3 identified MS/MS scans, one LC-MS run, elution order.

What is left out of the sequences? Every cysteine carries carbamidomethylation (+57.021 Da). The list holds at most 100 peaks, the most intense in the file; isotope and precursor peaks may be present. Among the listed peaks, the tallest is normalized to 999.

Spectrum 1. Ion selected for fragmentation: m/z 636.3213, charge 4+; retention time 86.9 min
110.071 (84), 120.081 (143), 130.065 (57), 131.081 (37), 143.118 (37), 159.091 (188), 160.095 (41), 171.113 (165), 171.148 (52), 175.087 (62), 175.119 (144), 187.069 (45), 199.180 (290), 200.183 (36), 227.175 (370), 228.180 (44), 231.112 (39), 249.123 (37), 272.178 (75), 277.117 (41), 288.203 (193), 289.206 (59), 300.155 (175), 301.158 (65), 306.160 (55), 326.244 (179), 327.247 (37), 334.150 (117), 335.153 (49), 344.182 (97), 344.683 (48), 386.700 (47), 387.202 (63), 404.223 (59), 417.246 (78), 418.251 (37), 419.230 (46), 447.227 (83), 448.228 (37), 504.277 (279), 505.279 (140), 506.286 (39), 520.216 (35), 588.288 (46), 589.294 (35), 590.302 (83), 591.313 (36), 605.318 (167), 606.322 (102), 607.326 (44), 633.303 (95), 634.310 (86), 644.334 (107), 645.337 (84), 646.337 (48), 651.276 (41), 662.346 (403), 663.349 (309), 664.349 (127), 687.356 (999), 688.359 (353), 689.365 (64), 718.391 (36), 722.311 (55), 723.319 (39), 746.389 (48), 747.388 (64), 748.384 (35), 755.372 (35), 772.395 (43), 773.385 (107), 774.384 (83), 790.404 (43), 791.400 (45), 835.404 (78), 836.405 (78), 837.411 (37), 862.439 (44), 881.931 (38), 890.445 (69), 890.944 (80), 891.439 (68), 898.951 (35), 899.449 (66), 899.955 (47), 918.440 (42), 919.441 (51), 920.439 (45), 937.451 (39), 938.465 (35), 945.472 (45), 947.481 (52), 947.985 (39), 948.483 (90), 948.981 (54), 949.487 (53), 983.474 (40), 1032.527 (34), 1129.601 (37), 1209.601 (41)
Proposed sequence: LGEFWLGNDNIHALTAQGTSELR
Confidence: 0.99
Modified residues: none; Molecular formula: C112H172N32O36; Protein's organism: Homo sapiens
Assigned peaks:
m/z 110.071: immonium H
m/z 120.081: immonium F
m/z 143.118: a2
m/z 159.091: immonium W
m/z 160.095: immonium W+i
m/z 171.113: b2
m/z 175.119: y1
m/z 249.123: internal-EF-CO
m/z 277.117: internal-EF
m/z 288.203: y2
m/z 289.206: y2+i
m/z 300.155: b3
m/z 301.158: b3+i
m/z 386.700: y7-H2O^2
m/z 417.246: y3
m/z 418.251: y3+i
m/z 419.230: a4
m/z 447.227: b4
m/z 448.228: b4+i
m/z 504.277: y4
m/z 505.279: y4+i
m/z 506.286: y4+2i
m/z 520.216: internal-GEFW
m/z 605.318: y5
m/z 606.322: y5+i
m/z 607.326: y5+2i
m/z 633.303: b5
m/z 644.334: y6-H2O
m/z 645.337: y6-H2O+i
m/z 646.337: y6-H2O+2i
m/z 662.346: y6
m/z 663.349: y6+i
m/z 664.349: y6+2i
m/z 718.391: a6
m/z 746.389: b6
m/z 747.388: y14-NH3^2
m/z 772.395: y7-H2O
m/z 773.385: y7-NH3
m/z 774.384: y7-NH3+i
m/z 790.404: y7
m/z 791.400: y21^3
m/z 898.951: y17^2
m/z 899.449: b8-H2O
m/z 945.472: y9-NH3

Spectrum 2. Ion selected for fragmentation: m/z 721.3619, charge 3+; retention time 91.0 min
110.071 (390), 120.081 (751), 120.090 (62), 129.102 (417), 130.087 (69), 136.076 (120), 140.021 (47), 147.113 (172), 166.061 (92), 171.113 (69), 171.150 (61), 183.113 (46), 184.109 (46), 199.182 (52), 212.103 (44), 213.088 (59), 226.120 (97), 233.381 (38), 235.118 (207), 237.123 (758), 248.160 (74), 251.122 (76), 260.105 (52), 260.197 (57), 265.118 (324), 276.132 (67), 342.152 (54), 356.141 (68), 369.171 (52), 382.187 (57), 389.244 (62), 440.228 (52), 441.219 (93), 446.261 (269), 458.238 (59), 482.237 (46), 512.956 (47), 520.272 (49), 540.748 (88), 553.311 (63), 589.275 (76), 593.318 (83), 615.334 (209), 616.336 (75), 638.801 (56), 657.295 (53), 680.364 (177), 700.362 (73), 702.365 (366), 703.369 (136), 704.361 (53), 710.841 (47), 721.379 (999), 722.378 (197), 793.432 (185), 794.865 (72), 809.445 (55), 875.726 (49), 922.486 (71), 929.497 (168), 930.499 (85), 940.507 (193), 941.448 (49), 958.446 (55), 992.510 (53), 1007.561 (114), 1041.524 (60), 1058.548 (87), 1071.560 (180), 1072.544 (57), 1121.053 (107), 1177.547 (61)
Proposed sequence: QMVVLEEEFQNISPEELK
Confidence: 0.99
Modified residues: none; Molecular formula: C95H152N22O33S; Protein's organism: Homo sapiens
Assigned peaks:
m/z 120.081: immonium F
m/z 129.102: y1-H2O
m/z 130.087: y1-NH3
m/z 147.113: y1
m/z 260.105: b2
m/z 260.197: y2
m/z 342.152: b3-NH3
m/z 356.141: internal-PEE
m/z 389.244: y3
m/z 440.228: b4-H2O
m/z 441.219: b4-NH3
m/z 458.238: b4
m/z 520.272: y9-H2O^2
m/z 553.311: b5-H2O
m/z 615.334: y5
m/z 616.336: y5+i
m/z 700.362: b6
m/z 702.365: y6
m/z 703.369: y6+i
m/z 929.497: y8
m/z 930.499: y8+i
m/z 958.446: b8

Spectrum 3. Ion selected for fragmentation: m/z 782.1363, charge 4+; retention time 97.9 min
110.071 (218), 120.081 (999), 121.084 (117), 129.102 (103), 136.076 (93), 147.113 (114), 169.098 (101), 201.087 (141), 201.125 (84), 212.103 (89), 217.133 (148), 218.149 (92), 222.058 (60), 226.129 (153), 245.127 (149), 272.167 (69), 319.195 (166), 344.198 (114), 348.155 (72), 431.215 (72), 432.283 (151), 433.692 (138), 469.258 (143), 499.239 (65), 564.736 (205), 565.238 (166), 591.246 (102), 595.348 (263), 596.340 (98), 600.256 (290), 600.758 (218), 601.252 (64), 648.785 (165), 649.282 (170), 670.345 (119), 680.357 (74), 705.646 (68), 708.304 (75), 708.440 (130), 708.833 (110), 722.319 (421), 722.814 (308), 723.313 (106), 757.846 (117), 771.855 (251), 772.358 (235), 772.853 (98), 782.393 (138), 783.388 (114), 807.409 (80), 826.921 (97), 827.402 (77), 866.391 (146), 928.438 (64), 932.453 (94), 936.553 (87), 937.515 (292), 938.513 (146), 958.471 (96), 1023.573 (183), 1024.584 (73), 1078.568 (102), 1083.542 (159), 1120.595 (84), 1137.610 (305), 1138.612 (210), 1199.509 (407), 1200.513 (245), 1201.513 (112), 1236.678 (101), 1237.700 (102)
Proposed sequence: HGHVCFQFDAPFVFAEVNSDLIYITAK
Confidence: 0.99
Modified residues: only the fixed ones; Molecular formula: C146H209N35O40S; Protein's organism: Homo sapiens
Assigned peaks:
m/z 110.071: immonium H
m/z 120.081: immonium F
m/z 121.084: immonium F+i
m/z 129.102: y1-H2O
m/z 136.076: immonium Y
m/z 147.113: y1
m/z 169.098: internal-AP
m/z 201.087: internal-AE
m/z 201.125: y2-NH3
m/z 217.133: internal-PF-CO
m/z 218.149: y2
m/z 245.127: internal-PF
m/z 319.195: y3
m/z 344.198: internal-PFV
m/z 348.155: internal-FAE
m/z 431.215: b4
m/z 432.283: y4
m/z 433.692: b7^2
m/z 564.736: b9^2
m/z 565.238: b9^2+i
m/z 591.246: b5
m/z 595.348: y5
m/z 600.256: b10^2
m/z 600.758: b10^2+i
m/z 648.785: b11^2
m/z 649.282: b11^2+i
m/z 708.440: y6
m/z 722.319: b12^2
m/z 722.814: b12^2+i
m/z 723.313: b12^2+2i
m/z 771.855: b13^2
m/z 772.358: b13^2+i
m/z 866.391: b7
m/z 936.553: y8
m/z 1023.573: y9
m/z 1024.584: y9+i
m/z 1120.595: y10-NH3
m/z 1137.610: y10
m/z 1138.612: y10+i
m/z 1199.509: b10
m/z 1200.513: b10+i
m/z 1201.513: b10+2i
m/z 1236.678: y11

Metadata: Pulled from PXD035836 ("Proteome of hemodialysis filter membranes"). Species of origin: Homo sapiens. Recorded for this sample: material: hemodialysis membrane eluate; clinical group: end stage renal disease; treatment: hemodialysis; extract: chaotropic buffer elution; time: day 9; method: Orbitrap Exploris 480 with FAIMS. The proteins underwent trypsin digestion. Precursor fragmentation: HCD.